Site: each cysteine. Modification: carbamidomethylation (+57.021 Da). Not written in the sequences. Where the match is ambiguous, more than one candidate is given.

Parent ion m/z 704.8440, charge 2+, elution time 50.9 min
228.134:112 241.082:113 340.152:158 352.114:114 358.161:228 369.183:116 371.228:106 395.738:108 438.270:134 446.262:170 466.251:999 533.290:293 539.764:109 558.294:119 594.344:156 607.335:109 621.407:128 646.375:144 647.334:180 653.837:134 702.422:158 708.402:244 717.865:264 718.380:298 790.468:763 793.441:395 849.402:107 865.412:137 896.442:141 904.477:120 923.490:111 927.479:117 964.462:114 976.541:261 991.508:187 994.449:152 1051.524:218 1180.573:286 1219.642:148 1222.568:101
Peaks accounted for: 446.262 y4 | 533.290 y5 | 646.375 y6 | 793.441 y7 | 1051.524 y9 | 1180.573 y10 | 358.161 b3 | 904.477 y8-H2O | 340.152 b3-H2O | 371.228 int. LSAV
Assignment: EVEEEFLSAVEK
Estimated probability: 0.99
Close rivals: none
Molecular formula: C62H97N13O24; Calculated mass: 1407.6769 Da; Explained intensity: 26%; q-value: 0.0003; Observed mass: 1407.673 Da

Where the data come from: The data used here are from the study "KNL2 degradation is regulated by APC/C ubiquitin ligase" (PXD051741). The sample analysed here came from Arabidopsis thaliana. Sample conditions: extract: IgG bead affinity purification, in-gel tryptic digest. Protein cleavage by trypsin. The mass spectrometer used for acquisition was maXis.